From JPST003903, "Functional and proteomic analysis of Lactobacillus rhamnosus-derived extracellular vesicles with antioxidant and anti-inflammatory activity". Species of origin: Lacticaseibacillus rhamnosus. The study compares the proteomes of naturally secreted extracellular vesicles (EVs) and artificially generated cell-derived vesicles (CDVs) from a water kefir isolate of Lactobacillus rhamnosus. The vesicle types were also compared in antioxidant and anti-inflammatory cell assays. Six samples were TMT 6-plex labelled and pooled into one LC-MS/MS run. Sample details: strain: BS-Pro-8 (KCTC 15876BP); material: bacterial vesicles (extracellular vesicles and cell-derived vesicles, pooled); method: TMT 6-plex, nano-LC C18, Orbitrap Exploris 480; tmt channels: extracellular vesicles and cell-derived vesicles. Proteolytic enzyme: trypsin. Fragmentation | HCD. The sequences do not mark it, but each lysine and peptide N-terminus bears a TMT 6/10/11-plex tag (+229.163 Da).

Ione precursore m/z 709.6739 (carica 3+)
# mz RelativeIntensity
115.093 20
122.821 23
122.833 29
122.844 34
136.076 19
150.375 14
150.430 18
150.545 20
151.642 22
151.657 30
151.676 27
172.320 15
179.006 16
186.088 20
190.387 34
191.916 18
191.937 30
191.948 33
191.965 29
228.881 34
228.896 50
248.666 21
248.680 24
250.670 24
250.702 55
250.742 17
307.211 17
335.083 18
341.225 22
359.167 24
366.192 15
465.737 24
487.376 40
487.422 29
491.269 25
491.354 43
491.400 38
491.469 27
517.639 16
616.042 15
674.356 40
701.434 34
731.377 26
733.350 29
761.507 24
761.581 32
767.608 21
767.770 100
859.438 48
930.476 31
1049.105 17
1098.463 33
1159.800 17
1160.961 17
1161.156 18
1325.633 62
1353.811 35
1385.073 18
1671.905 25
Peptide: SLDEGQAVSYDVEQSDR (highly likely)
Modified residues: only the fixed ones | Formula: C85[13C]4H140N23[15N]O36 | Theoretical neutral mass: 2125.9967 Da | Error: +1.5 ppm | Bond coverage: 6 of 16 | Protein match: Cold-shock protein (BWR10_02770, A0A0D6UDG8) | Protein positions: 40-56 | Neutral mass: 2126.000 Da | Order not shown by the fragments: S1-E4, S9-D11, V12-R17
Ions assigned: 136.076 (imm Y); 359.167 (y3-H2O+); 674.356 (b4+); 731.377 (b5+); 733.350 (y6+); 859.438 (b6+); 930.476 (b7+); 1098.463 (y9+)